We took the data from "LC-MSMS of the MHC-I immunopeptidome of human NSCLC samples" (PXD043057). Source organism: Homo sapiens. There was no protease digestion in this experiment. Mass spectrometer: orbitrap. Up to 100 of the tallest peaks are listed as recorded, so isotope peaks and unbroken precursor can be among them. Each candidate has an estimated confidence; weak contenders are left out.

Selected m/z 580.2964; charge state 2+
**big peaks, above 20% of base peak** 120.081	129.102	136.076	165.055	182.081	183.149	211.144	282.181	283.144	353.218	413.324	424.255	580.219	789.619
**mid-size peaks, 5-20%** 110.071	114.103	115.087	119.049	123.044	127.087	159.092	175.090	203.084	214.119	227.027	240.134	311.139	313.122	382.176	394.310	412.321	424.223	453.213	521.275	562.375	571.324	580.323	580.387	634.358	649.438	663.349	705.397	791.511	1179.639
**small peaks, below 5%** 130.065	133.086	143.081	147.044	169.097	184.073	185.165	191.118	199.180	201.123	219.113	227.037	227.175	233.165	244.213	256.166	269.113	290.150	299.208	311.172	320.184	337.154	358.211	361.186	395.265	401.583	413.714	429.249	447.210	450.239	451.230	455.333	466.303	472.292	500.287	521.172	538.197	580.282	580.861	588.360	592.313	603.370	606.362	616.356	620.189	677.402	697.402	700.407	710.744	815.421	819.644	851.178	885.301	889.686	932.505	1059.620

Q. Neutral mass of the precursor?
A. From (m/z − 1.00728) × 2 we get 1158.578 Da.

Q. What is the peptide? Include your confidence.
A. FYLPIAAAMY
Probability correct: 99%
Next best: -

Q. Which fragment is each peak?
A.
mz,ion
182.08,y1
313.12,y2
311.14,b2
424.22,b3
521.28,b4
634.36,b5
705.40,b6
283.14,a2
606.36,a5
677.40,a6
214.12,AAA internal
256.17,IAA internal
282.18,PIA internal
353.22,PIAA internal
395.27,LPIA internal
424.26,PIAAA internal
120.08,imm. F
136.08,imm. Y

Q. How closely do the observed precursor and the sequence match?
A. The error is -0.1 ppm, given a calculated m/z of 580.2965.